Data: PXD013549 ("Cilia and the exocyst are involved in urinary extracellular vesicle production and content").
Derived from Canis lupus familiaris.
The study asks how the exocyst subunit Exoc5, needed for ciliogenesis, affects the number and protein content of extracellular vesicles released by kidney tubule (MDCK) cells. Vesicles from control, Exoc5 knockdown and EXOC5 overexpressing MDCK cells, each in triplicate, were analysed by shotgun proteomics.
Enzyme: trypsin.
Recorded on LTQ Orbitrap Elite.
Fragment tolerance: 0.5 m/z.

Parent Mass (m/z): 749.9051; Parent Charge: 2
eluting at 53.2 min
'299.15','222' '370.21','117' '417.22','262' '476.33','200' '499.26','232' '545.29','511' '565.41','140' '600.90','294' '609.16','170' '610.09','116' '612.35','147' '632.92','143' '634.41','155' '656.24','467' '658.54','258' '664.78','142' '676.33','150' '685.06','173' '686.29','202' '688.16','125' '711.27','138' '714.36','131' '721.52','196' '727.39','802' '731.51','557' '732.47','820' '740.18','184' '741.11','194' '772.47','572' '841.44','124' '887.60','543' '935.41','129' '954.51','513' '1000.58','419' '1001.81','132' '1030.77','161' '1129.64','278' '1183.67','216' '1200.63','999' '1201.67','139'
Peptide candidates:
#1 (cam)-LQAEIDNIKNQR, strong
Modified residues: carbamidomethylation on the N-terminus
Theoretical neutral mass: 1497.7900 Da
Precursor mass error: +3.8 ppm
Intensity explained: 62%
Backbone bonds with an ion: 9 of 11
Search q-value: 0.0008
Species: Canis lupus
Order taken from the database: N10-R12
Fragment annotation: y3 417.22 | y4 545.29 | y5 658.54 | y6 772.47 | y7 887.60 | y8 1000.58 | y9 1129.64 | y9^2+ 565.41 | y10 1200.63 | y10^2+ 600.90 | y11^2+ 664.78 | b2 299.15 | b3 370.21 | b4 499.26 | b5 612.35 | b6 727.39 | b7 841.44 | b8 954.51 | y10-NH3 1183.67 | prec-H2O^2+ 741.11 | y10 13C 1201.67